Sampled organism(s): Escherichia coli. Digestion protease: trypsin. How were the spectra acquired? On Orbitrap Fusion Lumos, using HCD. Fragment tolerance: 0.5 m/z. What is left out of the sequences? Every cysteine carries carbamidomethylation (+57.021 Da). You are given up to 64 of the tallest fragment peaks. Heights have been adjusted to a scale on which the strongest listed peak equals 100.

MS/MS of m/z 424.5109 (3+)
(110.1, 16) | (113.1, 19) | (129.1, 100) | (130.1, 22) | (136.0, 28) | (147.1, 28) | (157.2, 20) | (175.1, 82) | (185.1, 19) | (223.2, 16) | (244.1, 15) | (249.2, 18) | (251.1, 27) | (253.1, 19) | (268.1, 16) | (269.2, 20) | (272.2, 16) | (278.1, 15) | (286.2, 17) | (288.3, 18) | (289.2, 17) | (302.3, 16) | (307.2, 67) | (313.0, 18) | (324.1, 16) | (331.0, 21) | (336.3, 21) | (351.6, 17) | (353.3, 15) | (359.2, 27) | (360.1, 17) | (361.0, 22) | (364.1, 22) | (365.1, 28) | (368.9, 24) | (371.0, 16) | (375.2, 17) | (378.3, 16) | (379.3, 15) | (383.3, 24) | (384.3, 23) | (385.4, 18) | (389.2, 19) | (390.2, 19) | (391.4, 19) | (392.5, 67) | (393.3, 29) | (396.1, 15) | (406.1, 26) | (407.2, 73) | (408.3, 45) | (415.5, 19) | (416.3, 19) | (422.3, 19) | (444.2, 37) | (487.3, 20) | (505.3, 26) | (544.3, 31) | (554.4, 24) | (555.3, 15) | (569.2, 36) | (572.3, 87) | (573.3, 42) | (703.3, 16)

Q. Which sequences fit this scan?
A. ERTGAGMM[Oxidation]DCK [95%]

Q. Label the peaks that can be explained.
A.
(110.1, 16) [unknown] | (113.1, 19) [unknown] | (129.1, 100) [y1-H2O] | (130.1, 22) [unknown] | (136.0, 28) [unknown] | (147.1, 28) [y1] | (157.2, 20) [unknown] | (175.1, 82) [unknown] | (185.1, 19) [unknown] | (223.2, 16) [unknown] | (244.1, 15) [unknown] | (249.2, 18) [unknown] | (251.1, 27) [unknown] | (253.1, 19) [unknown] | (268.1, 16) [b2-H2O] | (269.2, 20) [b2-NH3] | (272.2, 16) [unknown] | (278.1, 15) [unknown] | (286.2, 17) [b2] | (288.3, 18) [unknown] | (289.2, 17) [unknown] | (302.3, 16) [unknown] | (307.2, 67) [y2] | (313.0, 18) [unknown] | (324.1, 16) [unknown] | (331.0, 21) [unknown] | (336.3, 21) [unknown] | (351.6, 17) [unknown] | (353.3, 15) [unknown] | (359.2, 27) [a3] | (360.1, 17) [unknown] | (361.0, 22) [unknown] | (364.1, 22) [unknown] | (365.1, 28) [unknown] | (368.9, 24) [unknown] | (371.0, 16) [unknown] | (375.2, 17) [unknown] | (378.3, 16) [unknown] | (379.3, 15) [unknown] | (383.3, 24) [unknown] | (384.3, 23) [unknown] | (385.4, 18) [unknown] | (389.2, 19) [unknown] | (390.2, 19) [unknown] | (391.4, 19) [unknown] | (392.5, 67) [unknown] | (393.3, 29) [unknown] | (396.1, 15) [unknown] | (406.1, 26) [unknown] | (407.2, 73) [unknown] | (408.3, 45) [unknown] | (415.5, 19) [unknown] | (416.3, 19) [unknown] | (422.3, 19) [y3] | (444.2, 37) [b4] | (487.3, 20) [unknown] | (505.3, 26) [unknown] | (544.3, 31) [unknown] | (554.4, 24) [unknown] | (555.3, 15) [unknown] | (569.2, 36) [y4] | (572.3, 87) [unknown] | (573.3, 42) [unknown] | (703.3, 16) [b7]

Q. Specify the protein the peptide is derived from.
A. Elongation factor Ts (tsf, P0A6P3), residues 14 to 24.

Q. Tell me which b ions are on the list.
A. b2, b4 and b7.

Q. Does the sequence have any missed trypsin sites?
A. Cleavage did not occur after R2; the total is 1.